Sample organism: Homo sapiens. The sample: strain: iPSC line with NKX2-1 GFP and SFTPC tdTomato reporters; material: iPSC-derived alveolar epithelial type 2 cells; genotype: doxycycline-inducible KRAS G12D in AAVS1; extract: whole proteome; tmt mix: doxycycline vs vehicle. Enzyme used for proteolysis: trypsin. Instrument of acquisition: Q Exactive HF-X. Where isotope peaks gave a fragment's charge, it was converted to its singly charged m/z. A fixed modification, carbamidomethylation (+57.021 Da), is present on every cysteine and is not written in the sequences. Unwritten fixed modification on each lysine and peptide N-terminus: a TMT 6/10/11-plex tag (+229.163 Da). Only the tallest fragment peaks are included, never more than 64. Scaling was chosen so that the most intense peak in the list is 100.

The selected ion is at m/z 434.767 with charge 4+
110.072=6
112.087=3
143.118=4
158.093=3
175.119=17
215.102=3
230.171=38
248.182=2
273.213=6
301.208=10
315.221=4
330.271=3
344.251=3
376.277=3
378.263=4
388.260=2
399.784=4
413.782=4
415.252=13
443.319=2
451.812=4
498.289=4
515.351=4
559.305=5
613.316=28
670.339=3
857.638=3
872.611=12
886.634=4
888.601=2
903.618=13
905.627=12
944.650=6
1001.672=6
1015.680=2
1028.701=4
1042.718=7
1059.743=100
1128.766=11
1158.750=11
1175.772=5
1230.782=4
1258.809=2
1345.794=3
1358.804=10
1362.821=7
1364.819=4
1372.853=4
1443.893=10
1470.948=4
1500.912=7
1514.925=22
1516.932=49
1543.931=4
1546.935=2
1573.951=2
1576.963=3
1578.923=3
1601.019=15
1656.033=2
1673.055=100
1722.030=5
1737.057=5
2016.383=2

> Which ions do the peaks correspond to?
175.119  y1 +R
1059.743  y5
301.208  b1 +A
415.252  b2 +N
158.093  y1-NH3
515.351  y2-NH3
872.611  y3-NH3
1042.718  y5-NH3
498.289  b3-CH4SO
613.316  b4-CH4SO
670.339  b5-CH4SO
1543.931  b8-H2O
273.213  a1
112.087  immonium R-NH3
230.171  tag ion

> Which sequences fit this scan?
ANM(ox)DGLKKR
Confidence in the match: firm, 98%
Runners-up: none found

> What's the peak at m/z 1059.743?
The identity of the m/z 1059.743 peak is y5: the last 5 residues (GLKKR), charge 1+.